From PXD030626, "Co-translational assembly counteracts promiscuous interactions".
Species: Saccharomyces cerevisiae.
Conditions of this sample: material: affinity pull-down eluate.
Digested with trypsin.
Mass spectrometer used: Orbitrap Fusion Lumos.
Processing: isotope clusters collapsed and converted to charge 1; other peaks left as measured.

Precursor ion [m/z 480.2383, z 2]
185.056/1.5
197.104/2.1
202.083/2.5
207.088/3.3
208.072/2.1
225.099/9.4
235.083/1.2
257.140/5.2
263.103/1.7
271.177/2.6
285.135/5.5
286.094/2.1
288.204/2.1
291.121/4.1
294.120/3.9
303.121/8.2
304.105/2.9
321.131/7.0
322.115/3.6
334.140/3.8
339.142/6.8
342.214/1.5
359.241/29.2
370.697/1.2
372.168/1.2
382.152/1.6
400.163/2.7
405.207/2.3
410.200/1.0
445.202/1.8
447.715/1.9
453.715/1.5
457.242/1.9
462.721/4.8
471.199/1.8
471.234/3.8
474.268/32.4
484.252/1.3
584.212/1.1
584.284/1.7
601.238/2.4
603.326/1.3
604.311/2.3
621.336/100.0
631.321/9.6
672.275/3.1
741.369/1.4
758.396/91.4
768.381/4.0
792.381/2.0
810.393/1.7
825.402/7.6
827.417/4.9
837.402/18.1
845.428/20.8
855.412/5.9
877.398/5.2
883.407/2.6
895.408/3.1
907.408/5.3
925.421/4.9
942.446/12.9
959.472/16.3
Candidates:
* NSHFDALR | very high
Mods: none
Formula: C41H62N14O13
Calculated mass: 958.4621 Da
Intensity explained: 75%
Neutral mass: 958.462 Da
Cleavage: one end was not made by the enzyme
Order taken from the database: L7-R8
Assigned peaks:
- 185.056: b2-17
- 197.104: int SH-28
- 202.083: b2
- 207.088: int SH-18
- 225.099: int SH
- 257.140: int HF-28
- 263.103: int FD
- 271.177: y2-17
- 285.135: int HF
- 288.204: y2
- 321.131: b3-18
- 322.115: b3-17
- 334.140: int FDA
- 339.142: b3
- 342.214: y3-17
- 359.241: y3
- 370.697: y6-18(2+)
- 372.168: int SHF
- 400.163: int HFD
- 457.242: y4-17
- 471.199: int HFDA
- 471.234: prec-18(2+)
- 474.268: y4
- 584.212: b5-17
- 601.238: b5
- 603.326: y5-18
- 604.311: y5-17
- 621.336: y5
- 672.275: b6
- 741.369: y6-17
- 758.396: y6
- 827.417: y7-18
- 845.428: y7
- 959.472: prec